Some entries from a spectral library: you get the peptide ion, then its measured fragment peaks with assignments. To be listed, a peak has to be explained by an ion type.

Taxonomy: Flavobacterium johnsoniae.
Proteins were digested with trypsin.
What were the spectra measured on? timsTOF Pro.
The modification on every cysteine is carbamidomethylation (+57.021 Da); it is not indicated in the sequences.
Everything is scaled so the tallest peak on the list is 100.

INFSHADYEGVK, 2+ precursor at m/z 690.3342
303.201 8 y3
443.205 9 FSHA internal
486.214 3 NFSH internal
503.236 2 y9^2
576.777 6 y10^2
595.316 14 y5
781.373 10 y7
785.360 7 b7
900.419 8 y8-H2O
918.426 7 y8
1152.546 8 y10
1379.661 100 prec
Confidence in the match: 0.99

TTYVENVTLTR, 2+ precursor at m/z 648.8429
276.165 5 y2
316.183 6 TLT internal
348.152 23 b3-H2O
366.167 11 b3
389.250 22 y3
490.296 46 y4
547.794 9 y9^2
589.370 8 y5
598.314 10 y10^2
685.403 4 y6-H2O
686.390 5 y6-NH3
690.308 4 b6-H2O
691.289 8 b6-NH3
703.406 42 y6
814.429 4 y7-H2O
815.429 9 y7-NH3
832.454 100 y7
913.504 3 y8-H2O
914.490 3 y8-NH3
914.514 3 y8-H2O 13C
931.517 37 y8
1094.585 46 y9
1177.610 3 y10-H2O
Confidence in the match: 0.99